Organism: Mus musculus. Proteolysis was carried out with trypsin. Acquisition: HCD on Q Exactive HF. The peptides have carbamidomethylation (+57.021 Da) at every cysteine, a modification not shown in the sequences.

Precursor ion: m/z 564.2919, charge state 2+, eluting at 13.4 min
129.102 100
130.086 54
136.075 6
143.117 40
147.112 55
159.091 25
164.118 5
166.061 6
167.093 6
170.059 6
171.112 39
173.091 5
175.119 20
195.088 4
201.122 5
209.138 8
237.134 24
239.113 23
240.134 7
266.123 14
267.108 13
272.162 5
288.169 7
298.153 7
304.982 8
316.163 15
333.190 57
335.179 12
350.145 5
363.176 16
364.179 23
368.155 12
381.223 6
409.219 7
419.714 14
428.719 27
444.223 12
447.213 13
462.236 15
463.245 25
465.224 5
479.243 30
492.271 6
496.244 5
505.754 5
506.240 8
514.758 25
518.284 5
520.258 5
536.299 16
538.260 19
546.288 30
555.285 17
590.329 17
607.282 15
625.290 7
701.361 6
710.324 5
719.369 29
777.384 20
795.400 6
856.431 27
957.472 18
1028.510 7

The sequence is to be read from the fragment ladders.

At charge 2+, a precursor m/z of 564.2919 gives a neutral mass of 1126.569 Da.

y ladder, read from the C-terminal end, beginning with water plus a proton (19.018):
y1 147.112: +128.094 = K
y2 333.190: +186.078 = W
y3 462.236: +129.046 = E
y4 590.329: +128.093 = K
y5 719.369: +129.040 = E
y6 856.431: +137.062 = H
y7 957.472: +101.041 = T
y8 1028.510: +71.038 = A
Gap from the last y ion to MH+: 99.07 = V

The b-ion series, read from the N-terminus, with a start of 1.007 (one proton):
b2 171.112: +170.105 = a gap, perhaps A + V, or G + L/I
b3 272.162: +101.050 = T
b4 409.219: +137.057 = H
b5 538.260: +129.041 = E
b7 795.400: +257.140 = a gap, perhaps E + K, or R + T
The gap from the last b ion to the whole peptide (MH+, less water) is 314.17, which corresponds to a gap, perhaps K + W

It matches VATHEKEWK, which is 1126.577 Da by calculation.

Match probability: 99%
Fragment annotation:
m/z 129.10: y1-18
m/z 130.09: y1-17
m/z 143.12: a2
m/z 147.11: y1
m/z 159.09: immonium W
m/z 171.11: b2
m/z 173.09: internal-AT
m/z 239.11: internal-TH
m/z 267.11: internal-HE
m/z 272.16: b3
m/z 316.16: y2-17
m/z 333.19: y2
m/z 350.15: internal-THE-18
m/z 368.16: internal-THE
m/z 381.22: a4
m/z 409.22: b4
m/z 419.71: y6-18^2
m/z 428.72: y6^2
m/z 444.22: y3-18
m/z 462.24: y3
m/z 479.24: y7^2
m/z 505.75: y8-18^2
m/z 506.24: y8-17^2
m/z 514.76: y8^2
m/z 520.26: b5-18
m/z 538.26: b5
m/z 555.29: precursor-18^2
m/z 590.33: y4
m/z 701.36: y5-18
m/z 719.37: y5
m/z 777.38: b7-18
m/z 795.40: b7
m/z 856.43: y6
m/z 957.47: y7
m/z 1028.51: y8